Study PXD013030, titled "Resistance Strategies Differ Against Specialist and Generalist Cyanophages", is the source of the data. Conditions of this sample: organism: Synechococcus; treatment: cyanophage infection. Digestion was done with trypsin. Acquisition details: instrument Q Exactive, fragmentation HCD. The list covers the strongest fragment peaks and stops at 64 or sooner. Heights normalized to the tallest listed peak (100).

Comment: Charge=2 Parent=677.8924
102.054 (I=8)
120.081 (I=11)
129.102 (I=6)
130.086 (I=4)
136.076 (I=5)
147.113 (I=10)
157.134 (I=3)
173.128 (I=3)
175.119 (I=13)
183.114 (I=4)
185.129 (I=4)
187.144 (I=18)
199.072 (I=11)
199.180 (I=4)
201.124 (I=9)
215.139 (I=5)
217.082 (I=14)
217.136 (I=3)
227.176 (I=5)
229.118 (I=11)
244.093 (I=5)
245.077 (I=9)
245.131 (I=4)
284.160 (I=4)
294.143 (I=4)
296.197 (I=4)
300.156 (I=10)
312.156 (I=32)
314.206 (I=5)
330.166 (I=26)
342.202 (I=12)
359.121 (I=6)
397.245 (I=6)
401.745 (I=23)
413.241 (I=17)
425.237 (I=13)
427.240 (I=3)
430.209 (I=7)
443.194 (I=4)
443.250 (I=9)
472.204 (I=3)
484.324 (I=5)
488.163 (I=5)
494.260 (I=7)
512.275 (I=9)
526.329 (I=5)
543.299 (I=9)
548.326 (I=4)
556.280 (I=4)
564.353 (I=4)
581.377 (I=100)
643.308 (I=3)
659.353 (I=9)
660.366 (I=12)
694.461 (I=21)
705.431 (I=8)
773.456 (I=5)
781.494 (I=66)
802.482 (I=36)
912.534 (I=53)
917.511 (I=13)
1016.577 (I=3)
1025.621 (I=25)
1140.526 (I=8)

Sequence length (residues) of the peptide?
12 residues in total.

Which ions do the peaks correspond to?
175.119 -> y1, 484.324 -> y4, 581.377 -> y5, 694.461 -> y6, 781.494 -> y7, 912.534 -> y8, 1025.621 -> y9, 217.082 -> b2, 330.166 -> b3, 443.250 -> b4, 564.353 -> y5-NH3, 199.072 -> b2-H2O, 312.156 -> b3-H2O, 425.237 -> b4-H2O, 556.280 -> b5-H2O, 643.308 -> b6-H2O, 102.054 -> a1, 173.128 -> internal-SI-CO, 183.114 -> internal-SI-H2O, 199.180 -> internal-IL-CO, 201.124 -> internal-SI, 217.136 -> internal-LM-CO, 227.176 -> internal-IL, 245.131 -> internal-LM, 296.197 -> internal-SIL-H2O, 314.206 -> internal-SIL

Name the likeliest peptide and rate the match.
{"ESILMSLPPLVR": "99%"}